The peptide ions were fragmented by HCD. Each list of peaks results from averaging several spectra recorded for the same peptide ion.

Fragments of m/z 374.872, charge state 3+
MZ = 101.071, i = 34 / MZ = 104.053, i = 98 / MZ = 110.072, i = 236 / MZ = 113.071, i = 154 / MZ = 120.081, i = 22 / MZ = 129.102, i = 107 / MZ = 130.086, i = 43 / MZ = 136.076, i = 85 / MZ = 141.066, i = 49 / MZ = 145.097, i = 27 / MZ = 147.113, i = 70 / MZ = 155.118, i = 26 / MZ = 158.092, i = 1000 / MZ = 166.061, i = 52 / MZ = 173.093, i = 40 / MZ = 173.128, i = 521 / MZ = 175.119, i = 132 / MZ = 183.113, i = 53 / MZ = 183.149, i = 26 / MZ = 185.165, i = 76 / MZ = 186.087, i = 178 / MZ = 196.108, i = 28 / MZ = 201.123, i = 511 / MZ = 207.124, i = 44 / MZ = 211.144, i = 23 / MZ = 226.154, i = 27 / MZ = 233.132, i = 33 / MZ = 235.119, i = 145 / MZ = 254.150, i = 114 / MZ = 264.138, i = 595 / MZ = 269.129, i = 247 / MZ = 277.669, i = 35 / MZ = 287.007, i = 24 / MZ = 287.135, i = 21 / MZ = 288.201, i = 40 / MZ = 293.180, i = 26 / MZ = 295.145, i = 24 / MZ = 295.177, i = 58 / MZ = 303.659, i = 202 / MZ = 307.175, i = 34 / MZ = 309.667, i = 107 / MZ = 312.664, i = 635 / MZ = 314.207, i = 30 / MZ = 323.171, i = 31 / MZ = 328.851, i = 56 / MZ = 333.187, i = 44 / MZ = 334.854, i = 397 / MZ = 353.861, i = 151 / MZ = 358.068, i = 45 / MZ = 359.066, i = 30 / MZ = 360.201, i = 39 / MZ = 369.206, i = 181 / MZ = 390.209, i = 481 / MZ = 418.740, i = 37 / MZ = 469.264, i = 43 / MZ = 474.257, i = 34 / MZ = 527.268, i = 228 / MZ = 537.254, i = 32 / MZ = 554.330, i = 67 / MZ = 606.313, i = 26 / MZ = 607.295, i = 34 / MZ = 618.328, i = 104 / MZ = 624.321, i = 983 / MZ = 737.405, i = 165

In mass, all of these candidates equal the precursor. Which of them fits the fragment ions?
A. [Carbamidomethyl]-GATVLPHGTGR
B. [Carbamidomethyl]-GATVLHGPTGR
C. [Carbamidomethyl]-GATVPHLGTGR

Best fit: A
Tally of matched b and y ions: 13 for A, 10 for B and 9 for C.

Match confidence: 99%
Interpreted peaks:
- 110.072: immonium H
- 145.097: int. AT-CO
- 158.092: a2
- 173.093: int. AT
- 173.128: int. TV-CO
- 175.119: y1
- 183.113: int. TV-H2O
- 183.149: int. LP-CO
- 186.087: b2
- 201.123: int. TV
- 207.124: int. PH-CO
- 211.144: int. LP
- 235.119: int. PH
- 264.138: y5^2+
- 287.135: b3
- 303.659: y6-H2O^2+
- 312.664: y6^2+
- 314.207: int. TVL
- 333.187: y3
- 360.201: y7-H2O^2+
- 369.206: y7^2+
- 390.209: y4
- 418.740: y8^2+
- 469.264: y9^2+
- 527.268: y5
- 606.313: y6-H2O
- 607.295: y6-NH3
- 624.321: y6
- 737.405: y7